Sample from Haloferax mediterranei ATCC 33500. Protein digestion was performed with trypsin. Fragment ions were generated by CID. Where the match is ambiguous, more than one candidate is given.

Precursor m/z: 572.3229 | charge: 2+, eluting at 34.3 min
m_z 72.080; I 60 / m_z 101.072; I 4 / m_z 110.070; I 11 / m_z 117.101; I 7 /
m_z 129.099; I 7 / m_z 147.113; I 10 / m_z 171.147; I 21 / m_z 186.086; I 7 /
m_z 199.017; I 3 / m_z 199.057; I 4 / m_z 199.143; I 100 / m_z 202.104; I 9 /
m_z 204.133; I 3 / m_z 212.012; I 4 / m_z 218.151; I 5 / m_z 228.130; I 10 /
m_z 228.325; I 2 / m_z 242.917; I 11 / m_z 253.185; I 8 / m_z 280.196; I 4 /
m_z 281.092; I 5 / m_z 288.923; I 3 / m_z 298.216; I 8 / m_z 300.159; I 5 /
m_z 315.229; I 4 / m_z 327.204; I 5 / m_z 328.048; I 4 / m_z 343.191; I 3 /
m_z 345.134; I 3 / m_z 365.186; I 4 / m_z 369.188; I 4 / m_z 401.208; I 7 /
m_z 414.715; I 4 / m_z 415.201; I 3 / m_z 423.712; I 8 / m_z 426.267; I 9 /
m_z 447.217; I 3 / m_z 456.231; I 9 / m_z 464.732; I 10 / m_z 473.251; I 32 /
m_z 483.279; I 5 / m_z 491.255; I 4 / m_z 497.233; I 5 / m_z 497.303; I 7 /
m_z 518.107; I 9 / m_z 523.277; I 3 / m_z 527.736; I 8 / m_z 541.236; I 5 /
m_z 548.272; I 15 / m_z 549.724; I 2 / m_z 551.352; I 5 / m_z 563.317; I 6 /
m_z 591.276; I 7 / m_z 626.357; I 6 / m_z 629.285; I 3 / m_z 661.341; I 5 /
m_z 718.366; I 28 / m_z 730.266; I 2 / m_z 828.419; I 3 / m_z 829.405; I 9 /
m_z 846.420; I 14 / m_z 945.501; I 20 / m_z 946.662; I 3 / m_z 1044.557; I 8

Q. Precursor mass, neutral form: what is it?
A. 1142.631 Da, from (m/z − 1.00728) × 2.

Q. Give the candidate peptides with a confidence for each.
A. VVVQGITGGEGK (confident)

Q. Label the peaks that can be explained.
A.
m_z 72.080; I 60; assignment V immonium / m_z 101.072; I 4; assignment ? / m_z 110.070; I 11; assignment ? / m_z 117.101; I 7; assignment ? /
m_z 129.099; I 7; assignment ? / m_z 147.113; I 10; assignment y1 / m_z 171.147; I 21; assignment a2 / m_z 186.086; I 7; assignment int. QG /
m_z 199.017; I 3; assignment ? / m_z 199.057; I 4; assignment ? / m_z 199.143; I 100; assignment b2 / m_z 202.104; I 9; assignment ? /
m_z 204.133; I 3; assignment y2 / m_z 212.012; I 4; assignment ? / m_z 218.151; I 5; assignment ? / m_z 228.130; I 10; assignment ? /
m_z 228.325; I 2; assignment ? / m_z 242.917; I 11; assignment ? / m_z 253.185; I 8; assignment ? / m_z 280.196; I 4; assignment b3-H2O /
m_z 281.092; I 5; assignment ? / m_z 288.923; I 3; assignment ? / m_z 298.216; I 8; assignment b3 / m_z 300.159; I 5; assignment ? /
m_z 315.229; I 4; assignment ? / m_z 327.204; I 5; assignment ? / m_z 328.048; I 4; assignment ? / m_z 343.191; I 3; assignment ? /
m_z 345.134; I 3; assignment ? / m_z 365.186; I 4; assignment ? / m_z 369.188; I 4; assignment ? / m_z 401.208; I 7; assignment ? /
m_z 414.715; I 4; assignment y9-H2O²⁺ / m_z 415.201; I 3; assignment y9-NH3²⁺ / m_z 423.712; I 8; assignment y9²⁺ / m_z 426.267; I 9; assignment b4 /
m_z 447.217; I 3; assignment y5 / m_z 456.231; I 9; assignment ? / m_z 464.732; I 10; assignment y10-NH3²⁺ / m_z 473.251; I 32; assignment y10²⁺ /
m_z 483.279; I 5; assignment ? / m_z 491.255; I 4; assignment ? / m_z 497.233; I 5; assignment ? / m_z 497.303; I 7; assignment ? /
m_z 518.107; I 9; assignment ? / m_z 523.277; I 3; assignment ? / m_z 527.736; I 8; assignment ? / m_z 541.236; I 5; assignment ? /
m_z 548.272; I 15; assignment y6 / m_z 549.724; I 2; assignment ? / m_z 551.352; I 5; assignment ? / m_z 563.317; I 6; assignment precursor-H2O²⁺ /
m_z 591.276; I 7; assignment ? / m_z 626.357; I 6; assignment ? / m_z 629.285; I 3; assignment ? / m_z 661.341; I 5; assignment y7 /
m_z 718.366; I 28; assignment y8 / m_z 730.266; I 2; assignment ? / m_z 828.419; I 3; assignment y9-H2O / m_z 829.405; I 9; assignment y9-NH3 /
m_z 846.420; I 14; assignment y9 / m_z 945.501; I 20; assignment y10 / m_z 946.662; I 3; assignment ? / m_z 1044.557; I 8; assignment y11

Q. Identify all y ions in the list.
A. y1, y2, y5, y6, y7, y8, y9, y10 and y11.

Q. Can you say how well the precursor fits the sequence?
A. The calculated value is m/z 572.3220, and the resulting error is +1.5 ppm.